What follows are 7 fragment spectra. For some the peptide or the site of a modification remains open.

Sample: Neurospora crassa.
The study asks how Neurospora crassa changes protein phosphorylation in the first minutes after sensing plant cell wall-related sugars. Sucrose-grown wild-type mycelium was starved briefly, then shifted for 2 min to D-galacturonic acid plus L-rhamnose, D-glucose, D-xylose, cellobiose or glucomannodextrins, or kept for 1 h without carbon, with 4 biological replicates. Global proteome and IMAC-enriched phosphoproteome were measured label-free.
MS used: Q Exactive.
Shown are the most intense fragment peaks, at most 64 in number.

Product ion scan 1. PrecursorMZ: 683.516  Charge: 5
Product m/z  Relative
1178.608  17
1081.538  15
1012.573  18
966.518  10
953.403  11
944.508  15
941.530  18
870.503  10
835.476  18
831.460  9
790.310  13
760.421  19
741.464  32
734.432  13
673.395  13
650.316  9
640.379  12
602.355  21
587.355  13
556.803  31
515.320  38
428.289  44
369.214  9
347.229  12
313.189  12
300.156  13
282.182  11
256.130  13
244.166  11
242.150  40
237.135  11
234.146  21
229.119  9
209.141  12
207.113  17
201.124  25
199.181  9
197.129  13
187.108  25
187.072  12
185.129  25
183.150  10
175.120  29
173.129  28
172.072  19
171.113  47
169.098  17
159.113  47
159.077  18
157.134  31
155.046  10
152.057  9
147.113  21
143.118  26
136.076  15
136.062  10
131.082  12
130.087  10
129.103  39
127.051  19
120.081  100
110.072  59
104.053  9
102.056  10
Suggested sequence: none found

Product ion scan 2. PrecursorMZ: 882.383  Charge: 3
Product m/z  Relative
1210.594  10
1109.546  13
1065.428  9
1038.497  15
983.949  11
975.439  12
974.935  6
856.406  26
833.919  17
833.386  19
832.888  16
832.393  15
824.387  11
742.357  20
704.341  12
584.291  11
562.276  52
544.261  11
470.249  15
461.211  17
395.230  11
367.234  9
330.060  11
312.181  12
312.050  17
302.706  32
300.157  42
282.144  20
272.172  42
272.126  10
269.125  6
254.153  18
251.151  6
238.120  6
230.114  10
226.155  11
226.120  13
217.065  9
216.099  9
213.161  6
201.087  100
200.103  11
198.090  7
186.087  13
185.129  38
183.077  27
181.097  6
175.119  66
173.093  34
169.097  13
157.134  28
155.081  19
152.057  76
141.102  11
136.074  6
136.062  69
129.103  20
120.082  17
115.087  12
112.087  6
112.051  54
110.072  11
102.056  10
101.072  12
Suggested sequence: EAVLANTQAGSS(+79.97)QTAS(+79.97)LNGTNGTHR
Certainty: 35%
Next best: EAVLANTQAGS(+79.97)SQTAS(+79.97)LNGTNGTHR [30%]; EAVLANT(+79.97)QAGSSQTAS(+79.97)LNGTNGTHR [25%]; EAVLANTQAGSSQT(+79.97)AS(+79.97)LNGTNGTHR [5%]
Positional isomers that this scan does not fully resolve.
Fragment annotation (first sequence): b2 (201.087); y1 (175.119); b3 (300.157); a2 (173.093); b2-H2O (183.077); y8 (856.406); b3-H2O (282.144); y7 (742.357); y4 (470.249); y11-H3PO4 (1109.546); y2 (312.181); imm Q (101.072); y19-H3PO4²⁺ (975.439); y5 (584.291); imm H (110.072); b4-H2O (395.230); y12-H3PO4 (1210.594); a1 (102.056); int. AGS (216.099); int. AGS-H2O (198.090); imm R-NH3 (112.087)

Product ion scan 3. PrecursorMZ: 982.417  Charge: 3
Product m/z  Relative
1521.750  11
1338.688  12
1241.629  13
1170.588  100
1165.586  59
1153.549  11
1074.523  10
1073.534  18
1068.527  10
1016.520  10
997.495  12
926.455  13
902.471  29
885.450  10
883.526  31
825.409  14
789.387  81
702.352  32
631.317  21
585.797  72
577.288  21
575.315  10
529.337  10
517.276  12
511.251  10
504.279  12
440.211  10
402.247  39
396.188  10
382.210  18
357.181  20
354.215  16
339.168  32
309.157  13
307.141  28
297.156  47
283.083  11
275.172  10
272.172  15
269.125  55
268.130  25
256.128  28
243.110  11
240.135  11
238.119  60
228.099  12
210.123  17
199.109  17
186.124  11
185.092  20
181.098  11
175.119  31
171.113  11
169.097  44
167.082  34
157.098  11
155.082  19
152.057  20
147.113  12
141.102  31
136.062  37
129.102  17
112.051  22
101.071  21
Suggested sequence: unidentified

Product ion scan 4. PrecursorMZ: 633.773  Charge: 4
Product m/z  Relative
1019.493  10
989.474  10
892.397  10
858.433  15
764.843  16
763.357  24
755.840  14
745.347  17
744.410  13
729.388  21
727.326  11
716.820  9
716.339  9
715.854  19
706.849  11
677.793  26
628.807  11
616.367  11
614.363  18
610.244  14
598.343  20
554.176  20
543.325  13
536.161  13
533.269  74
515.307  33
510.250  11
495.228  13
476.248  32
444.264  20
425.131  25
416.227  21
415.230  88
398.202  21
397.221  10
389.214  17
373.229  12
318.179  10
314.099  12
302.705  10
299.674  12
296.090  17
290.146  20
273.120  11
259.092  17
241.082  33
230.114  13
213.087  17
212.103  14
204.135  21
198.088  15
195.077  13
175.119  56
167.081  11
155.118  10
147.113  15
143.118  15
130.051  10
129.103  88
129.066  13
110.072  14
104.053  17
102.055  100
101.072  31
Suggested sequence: none found

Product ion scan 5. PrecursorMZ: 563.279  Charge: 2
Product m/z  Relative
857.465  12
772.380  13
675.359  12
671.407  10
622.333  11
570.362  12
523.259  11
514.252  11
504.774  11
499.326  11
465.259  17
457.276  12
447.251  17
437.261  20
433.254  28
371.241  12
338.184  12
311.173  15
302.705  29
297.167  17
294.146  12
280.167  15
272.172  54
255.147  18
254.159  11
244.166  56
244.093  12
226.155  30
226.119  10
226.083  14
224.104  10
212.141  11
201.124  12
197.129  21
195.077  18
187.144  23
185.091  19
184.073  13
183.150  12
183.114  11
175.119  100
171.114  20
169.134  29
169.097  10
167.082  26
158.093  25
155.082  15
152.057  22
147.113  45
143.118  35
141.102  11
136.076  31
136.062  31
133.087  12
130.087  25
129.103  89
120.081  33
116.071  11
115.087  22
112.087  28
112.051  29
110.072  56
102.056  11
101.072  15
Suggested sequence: QYPT(+79.97)GKVPR
Certainty: 60%
Next best: QY(+79.97)PTGKVPR [30%]
Positional isomers that this scan does not fully resolve.
Fragment annotation (first sequence): y1 (175.119); y2 (272.172); imm Y (136.076); imm R-NH3 (112.087); y1-NH3 (158.093); y2-NH3 (255.147); a1 (101.072); y3 (371.241); y4 (499.326); y2-H2O (254.159)

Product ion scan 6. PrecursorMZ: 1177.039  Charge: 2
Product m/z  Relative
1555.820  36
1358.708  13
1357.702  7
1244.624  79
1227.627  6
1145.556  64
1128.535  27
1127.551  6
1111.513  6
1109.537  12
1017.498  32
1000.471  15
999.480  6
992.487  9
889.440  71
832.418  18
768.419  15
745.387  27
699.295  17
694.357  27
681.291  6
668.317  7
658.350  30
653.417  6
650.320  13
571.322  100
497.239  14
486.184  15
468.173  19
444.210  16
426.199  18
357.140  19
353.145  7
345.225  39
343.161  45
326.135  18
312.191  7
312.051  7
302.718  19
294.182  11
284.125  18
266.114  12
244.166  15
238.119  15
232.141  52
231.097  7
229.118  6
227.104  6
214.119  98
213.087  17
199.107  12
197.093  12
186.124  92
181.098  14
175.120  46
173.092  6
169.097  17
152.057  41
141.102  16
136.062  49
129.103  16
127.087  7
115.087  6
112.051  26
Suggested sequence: none found

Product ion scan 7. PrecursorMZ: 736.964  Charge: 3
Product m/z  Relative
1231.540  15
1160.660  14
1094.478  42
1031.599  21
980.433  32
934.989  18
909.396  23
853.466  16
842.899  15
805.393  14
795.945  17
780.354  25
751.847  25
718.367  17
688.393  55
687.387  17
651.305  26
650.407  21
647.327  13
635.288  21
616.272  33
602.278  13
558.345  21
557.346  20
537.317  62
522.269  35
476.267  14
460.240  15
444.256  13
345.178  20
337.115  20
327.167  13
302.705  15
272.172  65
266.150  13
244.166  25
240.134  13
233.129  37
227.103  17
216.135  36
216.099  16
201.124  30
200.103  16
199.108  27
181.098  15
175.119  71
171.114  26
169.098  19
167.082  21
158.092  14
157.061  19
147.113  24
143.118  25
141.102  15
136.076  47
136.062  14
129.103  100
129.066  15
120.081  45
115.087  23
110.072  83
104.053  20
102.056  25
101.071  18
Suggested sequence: AS(+79.97)STS(+79.97)LTGLHNAEEEAFER
Certainty: 40%
Next best: ASS(+79.97)TS(+79.97)LTGLHNAEEEAFER [25%]; ASST(+79.97)S(+79.97)LTGLHNAEEEAFER [10%]; AS(+79.97)S(+79.97)TSLTGLHNAEEEAFER [5%]
Positional isomers that this scan does not fully resolve.
Fragment annotation (first sequence): imm H (110.072); y1 (175.119); imm F (120.081); y9 (1094.478); y4 (522.269); y10²⁺ (616.272); y8 (980.433); y5 (651.305); y6 (780.354); imm E (102.056); y13²⁺ (751.847); y7 (909.396); y15-H3PO4²⁺ (842.899); y10 (1231.540); y1-NH3 (158.092)